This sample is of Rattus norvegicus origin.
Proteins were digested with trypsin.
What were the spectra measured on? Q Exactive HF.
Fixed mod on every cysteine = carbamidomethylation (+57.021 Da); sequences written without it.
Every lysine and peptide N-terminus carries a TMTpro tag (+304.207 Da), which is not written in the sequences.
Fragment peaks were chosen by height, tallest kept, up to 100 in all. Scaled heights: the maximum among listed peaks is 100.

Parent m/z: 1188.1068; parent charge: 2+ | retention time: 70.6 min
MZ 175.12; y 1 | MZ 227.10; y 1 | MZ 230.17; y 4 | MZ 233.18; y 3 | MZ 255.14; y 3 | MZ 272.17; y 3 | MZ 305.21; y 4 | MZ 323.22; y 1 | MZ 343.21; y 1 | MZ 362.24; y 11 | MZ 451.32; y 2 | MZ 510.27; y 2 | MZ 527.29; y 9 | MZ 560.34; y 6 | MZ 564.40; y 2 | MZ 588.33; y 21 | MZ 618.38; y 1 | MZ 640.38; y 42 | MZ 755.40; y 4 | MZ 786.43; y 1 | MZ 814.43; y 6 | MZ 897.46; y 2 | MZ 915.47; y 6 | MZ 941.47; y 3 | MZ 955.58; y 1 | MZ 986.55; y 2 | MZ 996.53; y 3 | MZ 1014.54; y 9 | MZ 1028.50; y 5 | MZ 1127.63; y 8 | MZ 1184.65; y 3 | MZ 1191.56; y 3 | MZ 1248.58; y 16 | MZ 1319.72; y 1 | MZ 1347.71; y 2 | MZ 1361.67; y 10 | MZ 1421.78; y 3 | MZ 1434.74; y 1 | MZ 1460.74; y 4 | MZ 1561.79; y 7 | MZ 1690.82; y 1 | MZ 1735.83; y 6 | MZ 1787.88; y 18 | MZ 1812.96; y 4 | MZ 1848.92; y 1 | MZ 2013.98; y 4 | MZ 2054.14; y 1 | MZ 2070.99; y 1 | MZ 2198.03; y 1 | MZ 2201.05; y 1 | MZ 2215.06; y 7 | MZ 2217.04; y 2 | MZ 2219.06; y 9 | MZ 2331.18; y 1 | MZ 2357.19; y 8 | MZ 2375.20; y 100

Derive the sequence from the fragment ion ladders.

The precursor at m/z 1188.1068 with charge 2+ has a neutral mass of 2374.199 Da.

y ladder as read from the C-terminus, with water plus a proton (19.018) as the base:
y1 175.12: +156.10 = R
y2 272.17: +97.05 = P
y3 343.21: +71.04 = A
y5 527.29: +184.08 = a gap consistent with P + S
y6 640.38: +113.09 = L/I
y7 755.40: +115.02 = D
y? 941.47: +186.07 = a gap consistent with W, or A + D, or E + G
y? 1028.50: +87.03 = S
y? 1191.56: +163.06 = Y
y? 1248.58: +57.02 = G
y? 1361.67: +113.09 = L/I
y? 1460.74: +99.07 = V
y? 1561.79: +101.05 = T
y? 1690.82: +129.03 = E
y? 1787.88: +97.06 = P
y? 2013.98: +226.10 = a gap consistent with E + P
Spacing between the final y ion and MH+: 361.23 = G with the terminal +304.21

b ladder (N-terminus first), start = proton (1.007):
b1 362.24: +361.23 = G with the terminal +304.21
b3 588.33: +226.09 = a gap consistent with E + P
b5 814.43: +226.10 = a gap consistent with E + P
b6 915.47: +101.04 = T
b7 1014.54: +99.07 = V
b8 1127.63: +113.09 = L/I
b9 1184.65: +57.02 = G
b10 1347.71: +163.06 = Y
b11 1434.74: +87.03 = S
b? 1735.83: +301.09 = a gap consistent with D + W
b? 1848.92: +113.09 = L/I

The steps fix G<gap 226.09>PETVLGYS<gap 186.07>DL<gap 184.08>APR, where a mass stands for residues that they leave open. Leu and Ile weigh the same, so both are written L.

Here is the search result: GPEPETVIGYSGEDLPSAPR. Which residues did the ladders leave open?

- PE: calculated 226.095, observed 226.09
- GE: calculated 186.064, observed 186.07
- PS: calculated 184.085, observed 184.08
Total: 2374.198 Da calculated, 2374.199 Da from the precursor.

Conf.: confident
Annotated peaks:
y1 175.12
internal PE 227.10
y2-NH3 255.14
y2 272.17
whole tag 305.21
y3 343.21
b1 362.24
y5-NH3 510.27
y5 527.29
a3 560.34
b3 588.33
y6 640.38
y7 755.40
a5 786.43
b5 814.43
b6-H2O 897.46
b6 915.47
y9 941.47
a7 986.55
b7-H2O 996.53
b7 1014.54
y10 1028.50
b8 1127.63
b9 1184.65
y11 1191.56
y12 1248.58
a10 1319.72
b10 1347.71
y13 1361.67
b11 1434.74
y14 1460.74
y15 1561.79
y16 1690.82
b14 1735.83
y17 1787.88
b15 1848.92
y19 2013.98
p 2375.20